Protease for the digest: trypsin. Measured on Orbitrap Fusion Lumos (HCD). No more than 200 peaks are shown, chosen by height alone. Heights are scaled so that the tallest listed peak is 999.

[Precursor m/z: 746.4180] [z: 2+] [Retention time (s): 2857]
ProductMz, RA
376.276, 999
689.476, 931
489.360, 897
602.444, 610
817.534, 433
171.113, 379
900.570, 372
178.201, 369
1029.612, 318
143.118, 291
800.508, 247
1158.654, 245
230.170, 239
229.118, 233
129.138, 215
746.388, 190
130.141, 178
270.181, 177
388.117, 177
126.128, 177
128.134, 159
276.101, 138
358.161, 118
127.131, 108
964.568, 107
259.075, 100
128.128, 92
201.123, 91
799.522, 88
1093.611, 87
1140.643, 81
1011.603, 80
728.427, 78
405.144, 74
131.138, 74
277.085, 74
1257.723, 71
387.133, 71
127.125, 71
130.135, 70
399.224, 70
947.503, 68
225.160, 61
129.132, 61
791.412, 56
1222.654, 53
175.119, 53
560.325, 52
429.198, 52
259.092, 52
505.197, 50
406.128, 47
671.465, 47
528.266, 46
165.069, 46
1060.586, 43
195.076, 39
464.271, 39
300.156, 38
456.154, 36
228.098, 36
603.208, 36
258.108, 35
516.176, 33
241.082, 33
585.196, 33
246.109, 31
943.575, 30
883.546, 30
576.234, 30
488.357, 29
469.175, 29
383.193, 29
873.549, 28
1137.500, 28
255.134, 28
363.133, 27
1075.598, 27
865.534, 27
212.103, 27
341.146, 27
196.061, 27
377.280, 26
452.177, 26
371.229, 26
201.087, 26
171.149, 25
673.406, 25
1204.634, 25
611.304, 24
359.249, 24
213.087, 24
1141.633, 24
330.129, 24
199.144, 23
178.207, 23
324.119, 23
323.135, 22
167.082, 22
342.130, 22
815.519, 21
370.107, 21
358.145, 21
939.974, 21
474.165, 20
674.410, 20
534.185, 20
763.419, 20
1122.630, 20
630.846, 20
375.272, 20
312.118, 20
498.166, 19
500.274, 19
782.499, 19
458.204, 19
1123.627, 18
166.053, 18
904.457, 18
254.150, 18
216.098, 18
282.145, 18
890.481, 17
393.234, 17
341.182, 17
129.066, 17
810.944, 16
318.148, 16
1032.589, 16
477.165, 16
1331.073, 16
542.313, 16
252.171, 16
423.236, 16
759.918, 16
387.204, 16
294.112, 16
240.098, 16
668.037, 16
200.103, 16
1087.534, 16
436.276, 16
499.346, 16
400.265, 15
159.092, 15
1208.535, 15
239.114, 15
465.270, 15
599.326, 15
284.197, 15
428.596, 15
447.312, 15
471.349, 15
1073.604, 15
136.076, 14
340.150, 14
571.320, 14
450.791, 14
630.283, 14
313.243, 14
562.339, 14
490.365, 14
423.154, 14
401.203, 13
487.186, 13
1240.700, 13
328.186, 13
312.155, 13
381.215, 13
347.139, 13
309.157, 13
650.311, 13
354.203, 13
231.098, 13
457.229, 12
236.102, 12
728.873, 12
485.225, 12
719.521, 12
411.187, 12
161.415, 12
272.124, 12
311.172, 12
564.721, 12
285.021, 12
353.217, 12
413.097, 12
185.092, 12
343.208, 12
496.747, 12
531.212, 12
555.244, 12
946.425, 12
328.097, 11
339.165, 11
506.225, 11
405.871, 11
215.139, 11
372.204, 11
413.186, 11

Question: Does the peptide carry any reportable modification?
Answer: Yes, record oxidation on M6 and a TMT 6/10/11-plex tag on K11.

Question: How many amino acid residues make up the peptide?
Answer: Number of residues: 11.

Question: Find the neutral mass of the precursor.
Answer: 1490.821 Da, obtained as 2 × (m/z − 1.00728).

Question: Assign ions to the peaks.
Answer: 376.28 (y1 +K[TMT6plex]); 489.36 (y2 +L); 602.44 (y3 +L); 689.48 (y4 +S); 817.53 (y5 +Q); 964.57 (y6 +M[Oxidation]); 1093.61 (y7 +E); 1222.65 (y8 +E); 171.11 (b2 +AV); 270.18 (b3 +V); 399.22 (b4 +E); 528.27 (b5 +E); 359.25 (y1-NH3); 471.35 (y2-H2O); 671.47 (y4-H2O); 799.52 (y5-H2O); 800.51 (y5-NH3); 400.27 (y5-H2O++); 900.57 (y6-CH4SO); 1029.61 (y7-CH4SO); 1075.60 (y7-H2O); 1158.65 (y8-CH4SO); 1204.63 (y8-H2O); 1257.72 (y9-CH4SO); 252.17 (b3-H2O); 381.22 (b4-H2O); 611.30 (b6-CH4SO); 143.12 (a2); 371.23 (a4); 500.27 (a5); 171.15 (int(VV-CO)); 199.14 (int(VV)); 201.12 (int(SL)); 216.10 (int(QS)); 229.12 (int(VE)); 231.10 (int(EE-CO)); 241.08 (int(EE-H2O)); 259.08 (int(EM[Oxidation]-H2O)); 259.09 (int(EE)); 276.10 (int(M[Oxidation]Q)); 277.09 (int(EM[Oxidation])); 328.19 (int(VVE)); 340.15 (int(VEE-H2O)); 358.16 (int(VEE)); 363.13 (int(M[Oxidation]QS)); 387.13 (int(EM[Oxidation]Q-H2O)); 388.12 (int(EEM[Oxidation]-H2O)); 405.14 (int(EM[Oxidation]Q)); 406.13 (int(EEM[Oxidation])); 457.23 (int(VVEE)); 505.20 (int(VEEM[Oxidation])); 534.19 (int(EEM[Oxidation]Q)); 230.17 (cleaved tag); 126.13 (reporter ion); 127.13 (reporter ion); 127.13 (reporter ion); 128.13 (reporter ion); 128.13 (reporter ion); 129.13 (reporter ion); 129.14 (reporter ion); 130.14 (reporter ion); 130.14 (reporter ion); 131.14 (reporter ion); 377.28 (y1 M+1); 490.37 (y2 M+1)

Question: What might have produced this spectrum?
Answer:
#1 AVVEEM[Oxidation]QSLLK[TMT6plex] (near certain)